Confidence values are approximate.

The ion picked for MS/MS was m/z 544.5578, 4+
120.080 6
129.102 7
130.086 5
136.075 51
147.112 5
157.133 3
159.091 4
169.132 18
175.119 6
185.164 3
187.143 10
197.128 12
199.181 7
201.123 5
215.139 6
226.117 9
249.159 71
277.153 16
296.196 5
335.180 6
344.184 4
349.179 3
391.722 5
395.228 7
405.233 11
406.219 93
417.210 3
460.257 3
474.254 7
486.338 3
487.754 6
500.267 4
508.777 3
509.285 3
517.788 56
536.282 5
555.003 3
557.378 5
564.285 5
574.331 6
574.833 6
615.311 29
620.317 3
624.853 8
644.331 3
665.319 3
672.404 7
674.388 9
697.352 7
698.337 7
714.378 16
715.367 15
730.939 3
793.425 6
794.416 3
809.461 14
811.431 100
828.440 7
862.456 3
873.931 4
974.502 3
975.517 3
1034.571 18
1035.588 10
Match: QTKDELLVTLPQHDAVIVR
Confidence in the match: 0.99
Modifications: none
Calculated monoisotopic mass: 2174.2059 Da
Mass error: -1.8 ppm
Matched intensity: 31%
Backbone bonds with an ion: 10 of 18
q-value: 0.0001
Protein: D-3-phosphoglycerate dehydrogenase (phdh-1, O17626)
Position in protein: 35-53
Observed mass: 2174.202 Da
Residues the ladder does not order: Q1-L6, P11-Q12, V16-V18
Ions assigned:
120.080 6 unknown
129.102 7 unknown
130.086 5 unknown
136.075 51 unknown
147.112 5 unknown
157.133 3 unknown
159.091 4 unknown
169.132 18 unknown
175.119 6 y(1)
185.164 3 unknown
187.143 10 TL-CO internal
197.128 12 TL-H2O internal
199.181 7 unknown
201.123 5 VT internal
215.139 6 TL internal
226.117 9 PQ internal
249.159 71 unknown
277.153 16 unknown
296.196 5 unknown
335.180 6 unknown
344.184 4 unknown
349.179 3 b(6)-H2O++
391.722 5 unknown
395.228 7 unknown
405.233 11 y(7)++
406.219 93 unknown
417.210 3 unknown
460.257 3 y(8)-H2O++
474.254 7 unknown
486.338 3 y(4)
487.754 6 unknown
500.267 4 unknown
508.777 3 y(9)-H2O++
509.285 3 unknown
517.788 56 y(9)++
536.282 5 unknown
555.003 3 unknown
557.378 5 y(5)
564.285 5 unknown
574.331 6 y(10)++
574.833 6 y(10)++ M+1
615.311 29 unknown
620.317 3 unknown
624.853 8 y(11)++
644.331 3 unknown
665.319 3 unknown
672.404 7 y(6)
674.388 9 y(12)++
697.352 7 b(6)-H2O
698.337 7 b(6)-NH3
714.378 16 unknown
715.367 15 b(6)
730.939 3 y(13)++
793.425 6 unknown
794.416 3 unknown
809.461 14 y(7)
811.431 100 unknown
828.440 7 b(7)
862.456 3 unknown
873.931 4 unknown
974.502 3 unknown
975.517 3 unknown
1034.571 18 y(9)
1035.588 10 unknown

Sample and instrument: The sample was taken from Caenorhabditis elegans. Conditions of this sample: material: embryos; treatment: heat stress (26 °C); extract: GFP-Trap immunoprecipitation. The enzyme used for digestion was trypsin. The spectra come from Orbitrap Exploris 480, and fragmentation was by HCD.